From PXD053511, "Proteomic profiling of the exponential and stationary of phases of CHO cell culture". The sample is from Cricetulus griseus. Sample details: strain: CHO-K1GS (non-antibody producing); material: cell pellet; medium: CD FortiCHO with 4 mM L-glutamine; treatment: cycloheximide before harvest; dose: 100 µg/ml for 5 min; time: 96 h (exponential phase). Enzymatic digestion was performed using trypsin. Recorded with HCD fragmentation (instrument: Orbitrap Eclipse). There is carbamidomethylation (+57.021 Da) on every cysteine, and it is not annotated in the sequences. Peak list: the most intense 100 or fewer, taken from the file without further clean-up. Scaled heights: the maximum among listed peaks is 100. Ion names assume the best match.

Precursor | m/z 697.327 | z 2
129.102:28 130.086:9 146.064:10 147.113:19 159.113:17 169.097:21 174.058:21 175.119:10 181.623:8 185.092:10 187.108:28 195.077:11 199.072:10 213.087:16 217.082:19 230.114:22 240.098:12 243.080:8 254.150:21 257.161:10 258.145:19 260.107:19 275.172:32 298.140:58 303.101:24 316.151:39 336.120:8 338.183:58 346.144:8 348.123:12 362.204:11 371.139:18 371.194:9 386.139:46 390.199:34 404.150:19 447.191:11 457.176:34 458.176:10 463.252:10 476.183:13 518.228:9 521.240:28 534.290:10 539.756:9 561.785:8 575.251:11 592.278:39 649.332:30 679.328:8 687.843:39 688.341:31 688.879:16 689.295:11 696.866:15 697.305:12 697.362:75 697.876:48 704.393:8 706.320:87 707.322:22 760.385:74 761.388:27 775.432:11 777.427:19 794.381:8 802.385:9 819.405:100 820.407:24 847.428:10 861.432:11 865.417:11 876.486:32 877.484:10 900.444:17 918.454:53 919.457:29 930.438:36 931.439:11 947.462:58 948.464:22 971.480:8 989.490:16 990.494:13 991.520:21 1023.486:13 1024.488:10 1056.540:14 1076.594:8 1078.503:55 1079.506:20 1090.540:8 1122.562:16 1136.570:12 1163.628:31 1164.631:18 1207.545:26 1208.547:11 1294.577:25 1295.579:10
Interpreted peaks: y1 at 147.11, y2 at 275.17, y3 at 390.20, y4 at 521.24, y5 at 592.28, y6 at 706.32, y7 at 819.41, y8 at 947.46, y9 at 1078.50, y9++ at 539.76, y10 at 1207.55, y11 at 1294.58, b2 at 187.11, b3 at 316.15, b4 at 447.19, b5 at 575.25, b7 at 802.39, y1-H2O at 129.10, y1-NH3 at 130.09, y2-H2O at 257.16, y2-NH3 at 258.15, y6-NH3 at 689.30, y8-NH3 at 930.44, b2-H2O at 169.10, b3-H2O at 298.14, a2 at 159.11, SE-H2O internal at 199.07, SE internal at 217.08, MQ internal at 260.11, SEM internal at 348.12, SEMQ internal at 476.18, y6 isotope at 707.32, y7 isotope at 820.41, y8-NH3 isotope at 931.44, y8 isotope at 948.46, y9 isotope at 1079.51, y10 isotope at 1208.55, y11 isotope at 1295.58
Candidate sequences:
  VSEMQLNAMDQK	99%
Modifications: none
Chemical formula: C56H96N16O21S2
Monoisotopic mass: 1392.6377 Da
Backbone bonds with an ion: 11 of 11
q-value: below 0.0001
Precursor neutral mass: 1392.639 Da